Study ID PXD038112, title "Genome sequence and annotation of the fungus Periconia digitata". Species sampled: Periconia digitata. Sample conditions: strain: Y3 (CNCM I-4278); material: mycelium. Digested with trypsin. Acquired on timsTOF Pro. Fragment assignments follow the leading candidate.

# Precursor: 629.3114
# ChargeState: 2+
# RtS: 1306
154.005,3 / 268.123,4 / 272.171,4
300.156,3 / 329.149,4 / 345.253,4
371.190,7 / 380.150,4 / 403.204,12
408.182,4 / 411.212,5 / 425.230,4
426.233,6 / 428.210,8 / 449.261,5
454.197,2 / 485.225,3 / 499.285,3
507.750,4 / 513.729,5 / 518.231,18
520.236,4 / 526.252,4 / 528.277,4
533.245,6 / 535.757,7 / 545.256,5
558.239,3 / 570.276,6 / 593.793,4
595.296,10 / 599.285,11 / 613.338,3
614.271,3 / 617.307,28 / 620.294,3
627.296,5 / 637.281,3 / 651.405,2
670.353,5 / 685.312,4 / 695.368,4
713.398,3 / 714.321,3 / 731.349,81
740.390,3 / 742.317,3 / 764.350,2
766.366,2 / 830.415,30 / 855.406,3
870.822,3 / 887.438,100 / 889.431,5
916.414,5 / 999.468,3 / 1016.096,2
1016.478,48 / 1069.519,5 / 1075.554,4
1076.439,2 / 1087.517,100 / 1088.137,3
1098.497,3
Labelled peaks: 272.171 y2, 518.231 y4, 617.307 y5, 731.349 y6, 830.415 y7, 887.438 y8, 1016.478 y9, 1087.517 y10, 593.793 y11 2+, 371.190 b4, 428.210 b5, 740.390 b8, 855.406 b9, 714.321 y6-NH3, 1069.519 y10-H2O, 300.156 int. VAE
Rank 1: AVAEGVNVDMPR - 99%
Mods: none | Chemical formula: C52H88N16O18S | Calculated monoisotopic mass: 1256.6183 Da | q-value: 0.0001 | Protein: glutamine--fructose-6-phosphate transaminase (isomerizing) (PDIGIT_LOCUS15211, A0A9W4UTY2) | Protein positions: 672-683 | Taxon: Periconia digitata | Measured neutral mass: 1256.608 Da | Cleavage: one end was not made by the enzyme